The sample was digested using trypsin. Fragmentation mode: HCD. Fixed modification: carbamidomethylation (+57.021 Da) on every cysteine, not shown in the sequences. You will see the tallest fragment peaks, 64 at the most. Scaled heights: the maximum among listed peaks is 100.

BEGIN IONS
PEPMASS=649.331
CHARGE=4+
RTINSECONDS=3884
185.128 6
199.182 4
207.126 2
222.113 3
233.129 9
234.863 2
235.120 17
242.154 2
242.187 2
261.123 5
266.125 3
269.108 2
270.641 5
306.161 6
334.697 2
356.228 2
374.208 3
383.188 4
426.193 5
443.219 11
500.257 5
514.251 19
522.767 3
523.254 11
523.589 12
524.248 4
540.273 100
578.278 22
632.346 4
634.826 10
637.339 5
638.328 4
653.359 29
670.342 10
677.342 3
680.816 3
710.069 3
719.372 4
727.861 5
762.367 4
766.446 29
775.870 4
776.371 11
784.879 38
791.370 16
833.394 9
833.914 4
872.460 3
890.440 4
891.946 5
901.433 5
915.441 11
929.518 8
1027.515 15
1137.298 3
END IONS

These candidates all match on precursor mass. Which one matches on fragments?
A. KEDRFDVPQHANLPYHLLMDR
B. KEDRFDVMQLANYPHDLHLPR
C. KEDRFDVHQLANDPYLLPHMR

Candidate C, KEDRFDVHQLANDPYLLPHMR. In terms of matched b and y ions, the counts are 3 for A, 2 for B and 16 for C.

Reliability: high, 99%
Interpreted peaks: 185.13 int(LA); 207.13 int(PH-CO); 222.11 y3(2+); 233.13 int(PY-CO); 235.12 int(PH); 261.12 int(PY); 266.13 int(HQ); 269.11 int(HM); 270.64 y4(2+); 306.16 y2; 374.21 int(PYL); 426.19 y3-NH3; 443.22 y3; 514.25 b8(2+); 523.25 y4-NH3; 523.59 b13(3+); 540.27 y4; 578.28 b9(2+); 634.83 b10(2+); 653.36 y5; 670.34 b11(2+); 766.45 y6; 775.87 b13-H2O(2+); 776.37 b13-NH3(2+); 784.88 b13(2+); 791.37 b6; 890.44 b7; 929.52 y7